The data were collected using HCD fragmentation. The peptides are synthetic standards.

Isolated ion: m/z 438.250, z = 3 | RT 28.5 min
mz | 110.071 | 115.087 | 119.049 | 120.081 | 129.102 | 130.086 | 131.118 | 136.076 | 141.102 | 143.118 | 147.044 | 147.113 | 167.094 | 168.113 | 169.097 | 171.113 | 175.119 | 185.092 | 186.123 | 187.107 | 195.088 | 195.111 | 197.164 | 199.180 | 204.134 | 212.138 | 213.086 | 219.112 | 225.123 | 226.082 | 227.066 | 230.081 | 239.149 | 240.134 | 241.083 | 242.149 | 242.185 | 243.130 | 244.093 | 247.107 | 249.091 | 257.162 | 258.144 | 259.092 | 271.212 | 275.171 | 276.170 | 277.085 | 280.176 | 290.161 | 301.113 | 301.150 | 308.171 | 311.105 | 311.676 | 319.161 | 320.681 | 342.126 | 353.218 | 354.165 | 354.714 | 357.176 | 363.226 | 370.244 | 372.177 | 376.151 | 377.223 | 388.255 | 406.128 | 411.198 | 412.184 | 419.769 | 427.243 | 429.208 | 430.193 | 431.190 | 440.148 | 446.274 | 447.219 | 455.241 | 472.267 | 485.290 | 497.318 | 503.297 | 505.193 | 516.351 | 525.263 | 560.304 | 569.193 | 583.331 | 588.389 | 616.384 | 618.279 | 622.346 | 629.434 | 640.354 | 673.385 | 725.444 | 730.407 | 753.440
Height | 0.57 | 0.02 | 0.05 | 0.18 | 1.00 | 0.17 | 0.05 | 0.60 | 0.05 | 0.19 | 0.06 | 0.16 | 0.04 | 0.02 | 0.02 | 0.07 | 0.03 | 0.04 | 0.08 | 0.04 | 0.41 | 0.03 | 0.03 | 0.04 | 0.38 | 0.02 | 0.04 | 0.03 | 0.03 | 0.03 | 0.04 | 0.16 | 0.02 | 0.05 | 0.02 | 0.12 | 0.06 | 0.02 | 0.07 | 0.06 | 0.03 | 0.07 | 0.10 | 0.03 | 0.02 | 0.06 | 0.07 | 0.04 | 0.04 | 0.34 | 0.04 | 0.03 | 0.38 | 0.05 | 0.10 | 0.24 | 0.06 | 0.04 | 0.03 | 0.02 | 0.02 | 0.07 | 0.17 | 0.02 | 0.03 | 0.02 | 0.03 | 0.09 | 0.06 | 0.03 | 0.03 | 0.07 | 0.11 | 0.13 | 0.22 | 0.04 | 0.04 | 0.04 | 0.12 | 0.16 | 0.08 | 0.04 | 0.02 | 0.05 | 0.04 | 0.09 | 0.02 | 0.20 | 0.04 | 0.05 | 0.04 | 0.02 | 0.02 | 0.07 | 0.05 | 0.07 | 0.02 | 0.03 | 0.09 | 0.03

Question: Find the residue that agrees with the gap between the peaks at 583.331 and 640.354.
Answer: With a residue mass of 57.021, glycine (G) matches the gap of 57.023.

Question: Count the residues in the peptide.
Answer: Its length is 12 residues.

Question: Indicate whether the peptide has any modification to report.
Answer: Negative.

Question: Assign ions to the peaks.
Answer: 147.113 = y1, 204.134 = y2, 319.161 = y3, 447.219 = y4, 560.304 = y5, 673.385 = y6, 730.407 = y7, 195.088 = b2, 308.171 = b3, 455.241 = b4, 583.331 = b5, 640.354 = b6, 320.681 = b6^2, 753.440 = b7, 377.223 = b7^2, 129.102 = y1-H2O, 130.086 = y1-NH3, 186.123 = y2-H2O, 187.107 = y2-NH3, 301.150 = y3-H2O, 429.208 = y4-H2O, 430.193 = y4-NH3, 290.161 = b3-H2O, 622.346 = b6-H2O, 311.676 = b6-H2O^2, 167.094 = a2, 280.176 = a3, 427.243 = a4, 725.444 = a7, 143.118 = int GL-CO, 171.113 = int GL, 242.149 = int IQ, 244.093 = int QD, 276.170 = int FK, 301.113 = int QDG, 357.176 = int IQD, 446.274 = int GLFK, 110.071 = imm(H), 120.081 = imm(F)

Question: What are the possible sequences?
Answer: {"HGLFKGIIQDGK": "firm, 99%"}

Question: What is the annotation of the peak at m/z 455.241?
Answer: That's b4 at m/z 455.241, in other words the first 4 residues (HGLF), charge 1+.

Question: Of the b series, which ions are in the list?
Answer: b2, b3, b4, b5, b6 and b7.

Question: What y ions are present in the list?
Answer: y1, y2, y3, y4, y5, y6 and y7.